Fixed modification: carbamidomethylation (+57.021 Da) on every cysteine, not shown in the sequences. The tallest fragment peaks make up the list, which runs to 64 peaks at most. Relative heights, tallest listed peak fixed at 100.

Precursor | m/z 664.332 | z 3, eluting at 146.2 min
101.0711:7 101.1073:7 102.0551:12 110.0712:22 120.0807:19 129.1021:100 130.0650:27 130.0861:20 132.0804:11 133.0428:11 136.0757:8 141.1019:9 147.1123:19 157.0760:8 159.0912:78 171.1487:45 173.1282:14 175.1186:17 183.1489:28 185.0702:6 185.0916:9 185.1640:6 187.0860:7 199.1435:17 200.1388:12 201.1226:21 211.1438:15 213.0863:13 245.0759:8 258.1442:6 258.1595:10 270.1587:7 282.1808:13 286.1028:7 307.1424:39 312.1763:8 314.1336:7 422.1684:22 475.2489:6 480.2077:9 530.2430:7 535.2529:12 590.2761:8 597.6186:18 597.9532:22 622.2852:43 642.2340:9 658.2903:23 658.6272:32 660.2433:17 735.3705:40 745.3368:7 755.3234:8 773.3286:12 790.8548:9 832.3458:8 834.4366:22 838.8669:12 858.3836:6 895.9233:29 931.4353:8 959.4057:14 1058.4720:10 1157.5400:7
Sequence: VVPDTGSSDLWVISIDCK
Confidence in the match: 0.99
Modifications: only the fixed ones; Calculated mass: 1989.9717 Da; Bonds covered: 9 of 17; Order not fixed by the main ion series: P3-D9, L10-W11
Ions assigned: [(101.1073, "imm(K)"), (129.1021, "y1-18"), (130.0861, "y1-17"), (133.0428, "imm(C(cam))"), (147.1123, "y1"), (159.0912, "imm(W)"), (171.1487, "a2"), (199.1435, "b2"), (307.1424, "y2"), (314.1336, "internal-PDT"), (422.1684, "y3"), (535.2529, "y4"), (622.2852, "y5"), (735.3705, "y6"), (834.4366, "y7"), (858.3836, "b9"), (1157.5400, "b11")]

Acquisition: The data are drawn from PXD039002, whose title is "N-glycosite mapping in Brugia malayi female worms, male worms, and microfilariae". Sample source (organism): Brugia malayi. Sample conditions: material: whole worms; time: adult male; treatment: PNGase F deglycosylation in 18O water; extract: total tryptic peptides (no enrichment). The protein sample was treated with trypsin for digestion. Acquisition instrument: Q Exactive.